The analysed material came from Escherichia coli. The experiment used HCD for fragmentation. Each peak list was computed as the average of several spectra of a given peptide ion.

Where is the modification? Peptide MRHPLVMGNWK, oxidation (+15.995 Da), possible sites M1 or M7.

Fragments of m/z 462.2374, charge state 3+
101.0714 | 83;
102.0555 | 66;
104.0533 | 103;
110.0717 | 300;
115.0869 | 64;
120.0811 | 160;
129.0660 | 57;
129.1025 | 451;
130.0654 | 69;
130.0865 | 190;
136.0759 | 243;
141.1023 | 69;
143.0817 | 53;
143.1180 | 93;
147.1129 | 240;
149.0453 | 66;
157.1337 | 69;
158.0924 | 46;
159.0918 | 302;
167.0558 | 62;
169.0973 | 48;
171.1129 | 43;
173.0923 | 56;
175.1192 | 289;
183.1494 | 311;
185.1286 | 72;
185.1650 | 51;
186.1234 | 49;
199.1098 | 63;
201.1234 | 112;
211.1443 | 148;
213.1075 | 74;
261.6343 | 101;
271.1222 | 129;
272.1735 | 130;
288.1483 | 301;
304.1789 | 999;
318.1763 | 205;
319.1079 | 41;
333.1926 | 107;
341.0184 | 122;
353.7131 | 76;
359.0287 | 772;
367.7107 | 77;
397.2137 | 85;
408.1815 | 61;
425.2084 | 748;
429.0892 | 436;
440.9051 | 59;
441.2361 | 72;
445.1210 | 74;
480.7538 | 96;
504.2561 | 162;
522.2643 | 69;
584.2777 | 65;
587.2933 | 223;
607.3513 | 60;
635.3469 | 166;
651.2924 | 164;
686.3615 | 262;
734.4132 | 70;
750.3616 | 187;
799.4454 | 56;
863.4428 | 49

It sits on M7: MRHPLVM[+15.9949]GNWK. M7 fits b2+ at 288.1483, b5++ at 318.1763 and b3+ at 425.2084; the alternative, M1, fails to.

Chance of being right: 0.99
Peak annotations: y1+ = 147.11, y2+ = 333.19, y4+ = 504.26, y5+ = 651.29, y6+ = 750.36, y7+ = 863.44, y8++ = 480.75, b2+ = 288.15, b3+ = 425.21, b3++ = 213.11, b4+ = 522.26, b4++ = 261.63, b5+ = 635.35, b5++ = 318.18, b6+ = 734.41, b6++ = 367.71, y1-H2O+ = 129.10, y1-NH3+ = 130.09, y5-CH4SO+ = 587.29, y6-CH4SO+ = 686.36, y7-CH4SO+ = 799.45, b2-NH3+ = 271.12, b3-NH3+ = 408.18, a3+ = 397.21, a5+ = 607.35, precursor-CH4SO+++ = 440.91, int(M[+15.9949]GN) = 319.11, M immonium = 104.05, H immonium = 110.07, W immonium = 159.09, precursor-CH4SO+++ isotope = 441.24